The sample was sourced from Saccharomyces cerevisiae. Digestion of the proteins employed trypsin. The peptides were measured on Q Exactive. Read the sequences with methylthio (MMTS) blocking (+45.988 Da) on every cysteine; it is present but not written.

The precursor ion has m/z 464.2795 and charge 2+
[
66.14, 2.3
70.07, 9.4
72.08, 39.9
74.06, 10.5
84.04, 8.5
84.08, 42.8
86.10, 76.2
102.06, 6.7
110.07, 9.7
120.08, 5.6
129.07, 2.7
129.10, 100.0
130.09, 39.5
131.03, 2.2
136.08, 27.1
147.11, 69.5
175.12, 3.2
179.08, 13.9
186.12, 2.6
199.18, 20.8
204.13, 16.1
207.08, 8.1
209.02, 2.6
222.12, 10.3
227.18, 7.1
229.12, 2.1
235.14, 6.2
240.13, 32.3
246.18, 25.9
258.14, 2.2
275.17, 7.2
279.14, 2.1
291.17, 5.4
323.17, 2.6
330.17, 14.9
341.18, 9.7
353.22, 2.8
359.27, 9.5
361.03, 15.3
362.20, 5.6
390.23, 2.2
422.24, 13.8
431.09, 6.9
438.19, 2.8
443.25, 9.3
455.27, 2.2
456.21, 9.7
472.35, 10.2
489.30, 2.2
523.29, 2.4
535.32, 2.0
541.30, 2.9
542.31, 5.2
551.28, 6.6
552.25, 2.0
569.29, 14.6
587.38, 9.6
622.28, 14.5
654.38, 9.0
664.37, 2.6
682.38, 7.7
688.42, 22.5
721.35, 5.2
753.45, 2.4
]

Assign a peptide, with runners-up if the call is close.
[-17.0265]-QKTDLLVK, 0.99

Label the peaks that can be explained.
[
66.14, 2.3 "unknown"
70.07, 9.4 "unknown"
72.08, 39.9 "Imm-V"
74.06, 10.5 "Imm-T"
84.04, 8.5 "a1"
84.08, 42.8 "Imm-K-NH3"
86.10, 76.2 "Imm-L/I"
102.06, 6.7 "unknown"
110.07, 9.7 "unknown"
120.08, 5.6 "unknown"
129.07, 2.7 "unknown"
129.10, 100.0 "y1-H2O"
130.09, 39.5 "y1-NH3"
131.03, 2.2 "unknown"
136.08, 27.1 "unknown"
147.11, 69.5 "y1"
175.12, 3.2 "unknown"
179.08, 13.9 "unknown"
186.12, 2.6 "unknown"
199.18, 20.8 "int LL-CO"
204.13, 16.1 "unknown"
207.08, 8.1 "unknown"
209.02, 2.6 "unknown"
222.12, 10.3 "b2-H2O"
227.18, 7.1 "int LL"
229.12, 2.1 "int DL"
235.14, 6.2 "unknown"
240.13, 32.3 "b2"
246.18, 25.9 "y2"
258.14, 2.2 "unknown"
275.17, 7.2 "unknown"
279.14, 2.1 "unknown"
291.17, 5.4 "unknown"
323.17, 2.6 "b3-H2O"
330.17, 14.9 "int TDL"
341.18, 9.7 "b3"
353.22, 2.8 "unknown"
359.27, 9.5 "y3"
361.03, 15.3 "unknown"
362.20, 5.6 "unknown"
390.23, 2.2 "unknown"
422.24, 13.8 "unknown"
431.09, 6.9 "unknown"
438.19, 2.8 "b4-H2O"
443.25, 9.3 "int TDLL"
455.27, 2.2 "prec-H2O^2+"
456.21, 9.7 "b4"
472.35, 10.2 "y4"
489.30, 2.2 "unknown"
523.29, 2.4 "unknown"
535.32, 2.0 "unknown"
541.30, 2.9 "a5"
542.31, 5.2 "unknown"
551.28, 6.6 "b5-H2O"
552.25, 2.0 "unknown"
569.29, 14.6 "b5"
587.38, 9.6 "y5"
622.28, 14.5 "unknown"
654.38, 9.0 "a6"
664.37, 2.6 "b6-H2O"
682.38, 7.7 "b6"
688.42, 22.5 "y6"
721.35, 5.2 "unknown"
753.45, 2.4 "unknown"
]

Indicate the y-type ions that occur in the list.
y1, y2, y3, y4, y5 and y6.

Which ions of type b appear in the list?
b2, b3, b4, b5 and b6.

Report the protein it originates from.
Mitofusin FZO1 (FZO1, P38297), residues 589 to 596.